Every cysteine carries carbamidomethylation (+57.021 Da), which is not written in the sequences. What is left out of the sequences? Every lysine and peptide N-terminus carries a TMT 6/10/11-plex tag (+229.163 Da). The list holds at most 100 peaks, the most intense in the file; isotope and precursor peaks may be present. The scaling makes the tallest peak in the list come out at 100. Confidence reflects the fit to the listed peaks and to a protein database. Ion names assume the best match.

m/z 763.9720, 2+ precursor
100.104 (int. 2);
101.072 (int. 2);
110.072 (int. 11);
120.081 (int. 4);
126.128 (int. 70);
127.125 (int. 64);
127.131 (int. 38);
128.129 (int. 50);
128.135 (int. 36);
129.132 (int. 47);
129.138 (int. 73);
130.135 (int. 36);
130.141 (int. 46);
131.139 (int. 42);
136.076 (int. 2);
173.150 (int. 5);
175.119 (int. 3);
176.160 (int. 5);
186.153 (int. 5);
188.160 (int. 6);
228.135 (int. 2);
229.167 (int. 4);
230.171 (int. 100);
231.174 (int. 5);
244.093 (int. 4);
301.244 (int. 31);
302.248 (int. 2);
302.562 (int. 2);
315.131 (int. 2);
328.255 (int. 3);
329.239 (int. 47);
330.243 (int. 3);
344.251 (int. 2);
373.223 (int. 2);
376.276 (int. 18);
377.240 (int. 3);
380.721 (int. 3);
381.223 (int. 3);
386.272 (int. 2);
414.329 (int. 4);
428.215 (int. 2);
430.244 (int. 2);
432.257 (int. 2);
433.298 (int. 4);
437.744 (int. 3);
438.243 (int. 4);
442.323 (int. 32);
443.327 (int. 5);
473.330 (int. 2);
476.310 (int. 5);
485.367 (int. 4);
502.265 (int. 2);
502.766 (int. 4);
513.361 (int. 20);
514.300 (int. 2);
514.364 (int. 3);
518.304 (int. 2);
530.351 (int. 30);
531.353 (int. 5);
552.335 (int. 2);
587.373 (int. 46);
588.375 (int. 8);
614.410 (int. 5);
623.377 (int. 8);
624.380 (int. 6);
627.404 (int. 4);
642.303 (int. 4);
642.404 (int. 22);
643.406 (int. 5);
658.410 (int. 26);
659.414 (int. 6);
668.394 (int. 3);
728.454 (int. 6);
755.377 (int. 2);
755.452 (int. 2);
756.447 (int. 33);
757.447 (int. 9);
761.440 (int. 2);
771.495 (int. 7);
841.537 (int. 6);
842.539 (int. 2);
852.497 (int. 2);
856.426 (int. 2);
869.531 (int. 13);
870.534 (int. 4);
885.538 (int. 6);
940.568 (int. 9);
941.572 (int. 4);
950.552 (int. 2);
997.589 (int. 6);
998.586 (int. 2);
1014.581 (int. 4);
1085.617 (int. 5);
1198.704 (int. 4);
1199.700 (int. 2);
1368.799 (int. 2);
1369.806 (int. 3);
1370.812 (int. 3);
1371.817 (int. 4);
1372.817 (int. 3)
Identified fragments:
376.276,y1
433.298,y2
530.351,y3
587.373,y4
658.410,y5
771.495,y6
885.538,y7
1014.581,y8
1085.617,y9
1198.704,y10
329.239,b1
442.323,b2
513.361,b3
642.404,b4
756.447,b5
869.531,b6
940.568,b7
997.589,b8
852.497,b6-NH3
301.244,a1
414.329,a2
485.367,a3
614.410,a4
728.454,a5
841.537,a6
755.452,precursor-NH3++
228.135,internal NL
244.093,internal EN
315.131,internal AEN
428.215,internal LAEN
230.171,whole tag
126.128,reporter ion
127.125,reporter ion
127.131,reporter ion
128.129,reporter ion
128.135,reporter ion
129.132,reporter ion
129.138,reporter ion
130.135,reporter ion
130.141,reporter ion
131.139,reporter ion
231.174,whole tag iso1
302.248,a1 iso1
330.243,b1 iso1
443.327,b2 iso1
514.364,b3 iso1
531.353,y3 iso1
588.375,y4 iso1
643.406,b4 iso1
659.414,y5 iso1
757.447,b5 iso1
842.539,a6 iso1
870.534,b6 iso1
941.572,b7 iso1
998.586,b8 iso1
1199.700,y10 iso1
First choice: VLAENLAGPGK
Chance of being right: 99%
Alternative assignments: none close
Monoisotopic mass: 1525.9234 Da
Mass error: +4.0 ppm
Matched intensity: 88%
Source protein: Titin (Ttn, A2ASS6)
Residues: 15746-15756
Neutral mass: 1525.929 Da

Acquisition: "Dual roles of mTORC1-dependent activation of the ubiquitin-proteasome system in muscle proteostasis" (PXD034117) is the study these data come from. The analysed material came from Mus musculus. Recorded for this sample: material: skeletal muscle. Protease: trypsin. Acquisition instrument: Q Exactive HF.